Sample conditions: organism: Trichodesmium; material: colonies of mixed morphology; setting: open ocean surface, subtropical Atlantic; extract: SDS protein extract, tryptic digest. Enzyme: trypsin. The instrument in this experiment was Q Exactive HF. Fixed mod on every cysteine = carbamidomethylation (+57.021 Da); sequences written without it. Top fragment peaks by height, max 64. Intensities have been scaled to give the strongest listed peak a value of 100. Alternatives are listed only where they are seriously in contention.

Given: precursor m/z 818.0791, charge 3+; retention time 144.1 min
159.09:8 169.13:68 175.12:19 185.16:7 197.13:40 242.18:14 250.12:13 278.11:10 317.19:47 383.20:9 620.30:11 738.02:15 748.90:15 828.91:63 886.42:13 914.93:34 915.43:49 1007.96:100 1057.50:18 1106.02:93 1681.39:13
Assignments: 175.12 is y1, 317.19 is y3, 620.30 is y6, 828.91 is y15^2, 886.42 is y16^2, 914.93 is y17^2, 1007.96 is y18^2, 1057.50 is y19^2, 1106.02 is y20^2, 242.18 is b2, 169.13 is internal PV-28, 197.13 is internal PV, 383.20 is internal PVW, 159.09 is W immonium, 915.43 is y17^2 isotope
Candidates, best first:
1. KLPVWGDGSPSREFLYSTDAAR 0.90
Elemental formula: C110H166N30O34 | Precursor error: -1.1 ppm | Bonds covered: 9 of 21 | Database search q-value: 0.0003 | Measured neutral mass: 2451.215 Da | Order not fixed by the main ion series: K1-L2, G8-Y16, S17-D19